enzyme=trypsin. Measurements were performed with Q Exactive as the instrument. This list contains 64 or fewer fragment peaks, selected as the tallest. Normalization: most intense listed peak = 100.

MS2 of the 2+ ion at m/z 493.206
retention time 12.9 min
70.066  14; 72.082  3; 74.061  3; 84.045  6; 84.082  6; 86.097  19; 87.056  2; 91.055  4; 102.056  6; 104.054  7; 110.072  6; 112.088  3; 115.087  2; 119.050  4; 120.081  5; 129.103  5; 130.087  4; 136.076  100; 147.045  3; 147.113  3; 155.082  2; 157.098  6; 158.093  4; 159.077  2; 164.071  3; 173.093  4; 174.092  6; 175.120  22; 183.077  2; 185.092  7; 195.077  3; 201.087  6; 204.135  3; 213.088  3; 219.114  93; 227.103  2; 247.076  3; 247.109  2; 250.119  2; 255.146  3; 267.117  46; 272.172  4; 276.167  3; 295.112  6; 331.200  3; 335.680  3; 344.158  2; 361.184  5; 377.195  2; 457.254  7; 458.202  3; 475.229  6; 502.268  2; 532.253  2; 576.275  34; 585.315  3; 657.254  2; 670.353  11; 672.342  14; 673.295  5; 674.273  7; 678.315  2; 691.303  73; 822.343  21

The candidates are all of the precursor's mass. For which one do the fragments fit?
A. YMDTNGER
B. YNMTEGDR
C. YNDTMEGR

The answer is A. b and y ions matched in the spectrum: 7 for A, 2 for B and 3 for C.

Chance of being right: 99%
Peak identities: y1 +R 175.12; y3 +GE 361.18; y4 +N 475.23; y5 +T 576.28; y6 +D 691.30; y7 +M 822.34; b2 +YM 295.11; y1-NH3 158.09; y3-NH3 344.16; y4-NH3 458.20; y6-H2O 673.30; y6-NH3 674.27; a2 267.12; MD internal 247.08; imm. T 74.06; imm. E-H2O 84.05; imm. N 87.06; imm. E 102.06; imm. M 104.05; imm. R-NH3 112.09; imm. Y 136.08